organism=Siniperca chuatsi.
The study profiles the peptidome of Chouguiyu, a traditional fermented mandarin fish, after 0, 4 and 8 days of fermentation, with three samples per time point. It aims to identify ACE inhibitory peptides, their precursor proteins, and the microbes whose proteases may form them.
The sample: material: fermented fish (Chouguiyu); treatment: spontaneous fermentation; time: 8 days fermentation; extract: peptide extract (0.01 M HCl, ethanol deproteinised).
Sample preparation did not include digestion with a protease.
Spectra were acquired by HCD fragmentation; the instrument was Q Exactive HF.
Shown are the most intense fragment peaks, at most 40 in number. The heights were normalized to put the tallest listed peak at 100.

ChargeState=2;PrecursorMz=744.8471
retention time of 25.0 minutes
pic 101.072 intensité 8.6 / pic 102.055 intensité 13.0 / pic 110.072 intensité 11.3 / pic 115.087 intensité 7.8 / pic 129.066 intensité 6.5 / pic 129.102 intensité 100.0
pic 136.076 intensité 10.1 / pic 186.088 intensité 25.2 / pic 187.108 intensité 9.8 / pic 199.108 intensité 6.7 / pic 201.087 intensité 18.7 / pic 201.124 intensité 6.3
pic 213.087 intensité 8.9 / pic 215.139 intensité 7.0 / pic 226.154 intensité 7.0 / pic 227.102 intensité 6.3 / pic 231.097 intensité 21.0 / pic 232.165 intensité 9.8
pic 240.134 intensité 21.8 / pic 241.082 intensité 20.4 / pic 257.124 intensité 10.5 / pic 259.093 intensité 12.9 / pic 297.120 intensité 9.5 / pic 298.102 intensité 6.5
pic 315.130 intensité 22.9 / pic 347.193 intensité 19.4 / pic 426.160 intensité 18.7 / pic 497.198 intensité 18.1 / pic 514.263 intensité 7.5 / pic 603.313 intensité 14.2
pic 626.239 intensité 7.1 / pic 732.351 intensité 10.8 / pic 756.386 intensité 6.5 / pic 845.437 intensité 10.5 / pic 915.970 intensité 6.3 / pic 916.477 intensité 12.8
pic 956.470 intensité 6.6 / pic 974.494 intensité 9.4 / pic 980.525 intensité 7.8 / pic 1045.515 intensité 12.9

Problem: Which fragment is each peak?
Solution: y3 at 347.193, y6 at 603.313, y7 at 732.351, y8 at 845.437, y10 at 1045.515, b2 at 259.093, y2-18 at 201.087, y9-18 at 956.470, y10-18(2+) at 514.263, b2-18 at 241.082, b3-18 at 298.102, b4-18 at 426.160, b5-18 at 497.198, b6-18 at 626.239, a1 at 102.055, a2 at 231.097, internal GA at 129.066, internal GQ at 186.088, internal GQA at 257.124, internal EGQ-18 at 297.120, internal EGQ at 315.130, imm(Q) at 101.072

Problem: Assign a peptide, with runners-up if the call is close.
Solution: EEGQAELEGAQKEA
P(correct): 99%
Not ruled out: none found

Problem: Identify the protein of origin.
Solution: Fast skeletal muscle myosin heavy chain isoform 2 (G0YU49), residues 1464 to 1477 (shared; other genes: 3).